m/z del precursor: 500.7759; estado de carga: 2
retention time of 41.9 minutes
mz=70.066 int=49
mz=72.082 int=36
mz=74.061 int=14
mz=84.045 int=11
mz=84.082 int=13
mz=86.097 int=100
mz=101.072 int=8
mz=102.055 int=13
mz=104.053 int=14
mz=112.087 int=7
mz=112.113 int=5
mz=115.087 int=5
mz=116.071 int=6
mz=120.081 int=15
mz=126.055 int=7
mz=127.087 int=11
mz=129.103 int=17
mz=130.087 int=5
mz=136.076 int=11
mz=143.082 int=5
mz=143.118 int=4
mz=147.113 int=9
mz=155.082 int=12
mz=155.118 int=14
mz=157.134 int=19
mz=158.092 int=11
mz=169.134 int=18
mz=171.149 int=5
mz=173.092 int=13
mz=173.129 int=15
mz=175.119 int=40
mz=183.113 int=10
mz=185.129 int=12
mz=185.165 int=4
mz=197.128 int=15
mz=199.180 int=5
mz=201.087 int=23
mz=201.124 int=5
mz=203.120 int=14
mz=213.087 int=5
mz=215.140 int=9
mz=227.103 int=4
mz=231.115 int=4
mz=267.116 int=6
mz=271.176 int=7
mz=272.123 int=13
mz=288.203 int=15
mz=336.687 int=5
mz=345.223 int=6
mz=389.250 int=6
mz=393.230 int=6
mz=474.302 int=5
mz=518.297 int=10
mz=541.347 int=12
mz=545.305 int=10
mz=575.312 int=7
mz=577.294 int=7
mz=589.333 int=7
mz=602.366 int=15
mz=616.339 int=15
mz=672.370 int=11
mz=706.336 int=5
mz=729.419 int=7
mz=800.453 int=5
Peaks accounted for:
| m/z | ion |
|---|---|
| 72.082 | imm. V |
| 84.045 | imm. E-H2O |
| 86.097 | imm. L/I |
| 102.055 | imm. E |
| 112.087 | imm. R-NH3 |
| 158.092 | y1-NH3 |
| 173.092 | a2 |
| 175.119 | y1 |
| 201.087 | b2 |
| 272.123 | b3 |
| 345.223 | y3 |
| 545.305 | y5 |
| 616.339 | y6 |
| 729.419 | y7 |
| 800.453 | y8 |
Proposed peptides:
1. AEALAAEVAR | very strong
Mods: none
Error: +2.3 ppm
Matched intensity: 39%
Cleavages seen: 6 of 9
Observed mass: 999.537 Da

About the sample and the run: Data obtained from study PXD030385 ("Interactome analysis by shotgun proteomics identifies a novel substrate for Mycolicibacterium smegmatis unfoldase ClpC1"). Source species: Mycolicibacterium smegmatis MC2 155. Experimental condition: strain: MC2155; treatment: anti-FLAG co-immunoprecipitation. Digestion was done with trypsin. The measurements were made on Q Exactive.